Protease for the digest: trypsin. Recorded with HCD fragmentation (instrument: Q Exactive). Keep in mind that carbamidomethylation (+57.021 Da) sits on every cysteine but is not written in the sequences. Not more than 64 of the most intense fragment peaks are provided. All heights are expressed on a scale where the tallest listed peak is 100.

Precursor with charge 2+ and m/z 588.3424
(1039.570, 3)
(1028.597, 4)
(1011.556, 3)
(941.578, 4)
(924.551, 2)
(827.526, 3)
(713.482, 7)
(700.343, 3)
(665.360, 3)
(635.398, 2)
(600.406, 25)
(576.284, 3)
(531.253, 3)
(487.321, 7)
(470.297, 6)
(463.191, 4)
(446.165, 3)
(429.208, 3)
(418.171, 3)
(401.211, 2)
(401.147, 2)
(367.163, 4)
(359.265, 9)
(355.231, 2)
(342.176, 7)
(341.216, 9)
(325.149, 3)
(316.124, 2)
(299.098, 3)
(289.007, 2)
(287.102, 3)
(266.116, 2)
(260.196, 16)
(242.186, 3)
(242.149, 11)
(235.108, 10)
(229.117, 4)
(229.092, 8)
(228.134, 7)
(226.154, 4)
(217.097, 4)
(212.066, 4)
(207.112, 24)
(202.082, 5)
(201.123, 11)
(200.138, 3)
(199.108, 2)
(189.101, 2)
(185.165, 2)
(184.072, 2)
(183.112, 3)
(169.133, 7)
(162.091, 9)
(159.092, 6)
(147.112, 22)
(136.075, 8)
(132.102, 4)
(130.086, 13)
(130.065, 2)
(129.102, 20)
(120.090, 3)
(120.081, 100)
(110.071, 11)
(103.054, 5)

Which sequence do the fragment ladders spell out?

Given a precursor m/z of 588.3424 and a charge of 2+, the neutral mass equals 1174.670 Da.

Stepping through the y ions from the C-terminus, beginning from water plus a proton (19.018):
y1 147.112: +128.094 = K
y2 260.196: +113.084 = L/I
y3 359.265: +99.069 = V
y4 487.321: +128.056 = Q
y5 600.406: +113.085 = L/I
y6 713.482: +113.076 = L/I
y7 827.526: +114.044 = N
y8 941.578: +114.052 = N
y9 1028.597: +87.019 = S
Difference between MH+ and the last y ion: 147.08 = F

b series read N-terminus first; origin at a proton (1.007):
b2 235.108: +234.101 = a gap (could be A + Y, or F + S, or H + P, in either order)
b4 463.191: +228.083 = a gap (could be M + P, or N + N, in either order)
b5 576.284: +113.093 = L/I

Matched peptide: FSNNILQVLK. Calculated mass: 1174.671 Da. Note that the steps do not separate L from I.

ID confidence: secure, 99%
Fragment ions: y1 (147.112); y2 (260.196); y3 (359.265); y4 (487.321); y5 (600.406); y6 (713.482); y7 (827.526); y8 (941.578); y9 (1028.597); b2 (235.108); b4 (463.191); b5 (576.284); y1-H2O (129.102); y1-NH3 (130.086); y2-H2O (242.186); y4-NH3 (470.297); y8-NH3 (924.551); b2-H2O (217.097); b4-NH3 (446.165); b9-H2O (1011.556); a2 (207.112); internal SN-H2O (184.072); internal NI-CO (200.138); internal SN (202.082); internal NI (228.134); internal NN (229.092); internal LQ (242.149); internal SNN (316.124); internal NIL (341.216); internal NNI (342.176); internal ILQ (355.231); internal SNNI (429.208); immonium F (120.081)